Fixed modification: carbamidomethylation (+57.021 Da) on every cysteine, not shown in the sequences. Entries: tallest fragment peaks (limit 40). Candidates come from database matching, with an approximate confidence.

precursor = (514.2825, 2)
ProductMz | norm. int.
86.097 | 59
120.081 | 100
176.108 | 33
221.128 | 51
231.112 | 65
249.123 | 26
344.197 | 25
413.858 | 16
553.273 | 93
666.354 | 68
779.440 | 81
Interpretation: FTLLYTNR [high, 90%]
Formula: C48H74N12O13 | Share of listed intensity explained: 92% | Bonds covered: 3 of 7 | Neutral mass: 1026.550 Da | Residues the ladder does not order: F1-T2, Y5-R8
Matched peaks: 86.097 [Imm-L/I], 120.081 [Imm-F], 221.128 [a2], 231.112 [b2-18], 249.123 [b2], 344.197 [b3-18], 553.273 [y4], 666.354 [y5], 779.440 [y6]

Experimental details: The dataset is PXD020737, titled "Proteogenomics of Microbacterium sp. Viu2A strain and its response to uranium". Taxonomy: Microbacterium sp. Sample details: strain: Viu2A. Cleavage enzyme: trypsin. Which instrument? Q Exactive HF.